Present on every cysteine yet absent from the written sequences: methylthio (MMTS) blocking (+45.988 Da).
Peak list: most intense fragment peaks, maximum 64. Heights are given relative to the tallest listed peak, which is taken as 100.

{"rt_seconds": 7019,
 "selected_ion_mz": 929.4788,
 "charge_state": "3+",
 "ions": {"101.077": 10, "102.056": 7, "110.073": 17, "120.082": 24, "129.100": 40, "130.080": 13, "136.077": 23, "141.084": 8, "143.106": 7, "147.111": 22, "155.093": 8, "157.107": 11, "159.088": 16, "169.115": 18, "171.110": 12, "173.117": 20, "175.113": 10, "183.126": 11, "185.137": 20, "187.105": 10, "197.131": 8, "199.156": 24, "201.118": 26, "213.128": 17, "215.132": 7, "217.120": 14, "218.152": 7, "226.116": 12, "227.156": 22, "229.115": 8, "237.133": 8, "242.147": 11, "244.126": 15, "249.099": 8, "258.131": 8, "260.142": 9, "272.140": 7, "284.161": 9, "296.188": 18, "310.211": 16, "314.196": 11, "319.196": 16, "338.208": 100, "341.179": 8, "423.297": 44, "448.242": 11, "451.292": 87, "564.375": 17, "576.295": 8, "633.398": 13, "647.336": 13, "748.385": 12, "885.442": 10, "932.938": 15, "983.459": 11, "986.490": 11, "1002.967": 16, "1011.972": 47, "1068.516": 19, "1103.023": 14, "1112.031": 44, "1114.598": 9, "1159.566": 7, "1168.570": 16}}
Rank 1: [-17.0265]-QLLLLSLGTGTNSEFDKTHTAQETAK (firm, 99%)
Modified residues: cyclisation to pyroglutamate on the N-terminus | Formula: C121H196N32O43 | Error: +0.4 ppm | Cleavages seen: 16 of 25 | Residues whose order the peaks leave open: Q1-L3, G10-K17
Peaks accounted for: 102.056 -> imm E, 110.073 -> imm H, 120.082 -> imm F, 147.111 -> y1, 197.131 -> a2, 218.152 -> y2, 310.211 -> a3, 319.196 -> y3, 338.208 -> b3, 423.297 -> a4, 448.242 -> y4, 451.292 -> b4, 564.375 -> b5, 576.295 -> y5, 633.398 -> b6-H2O, 647.336 -> y6, 748.385 -> y7, 885.442 -> y8, 932.938 -> y17^2, 983.459 -> y18^2, 986.490 -> y9, 1002.967 -> y19-H2O^2, 1011.972 -> y19^2, 1068.516 -> y20^2, 1103.023 -> y21-H2O^2, 1112.031 -> y21^2, 1159.566 -> y22-H2O^2, 1168.570 -> y22^2

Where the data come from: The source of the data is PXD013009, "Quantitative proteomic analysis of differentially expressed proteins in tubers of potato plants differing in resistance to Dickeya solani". This one is from Solanum tuberosum. Experimental condition: material: tuber tissue. Proteolysis: trypsin. Spectrometer: Q Exactive.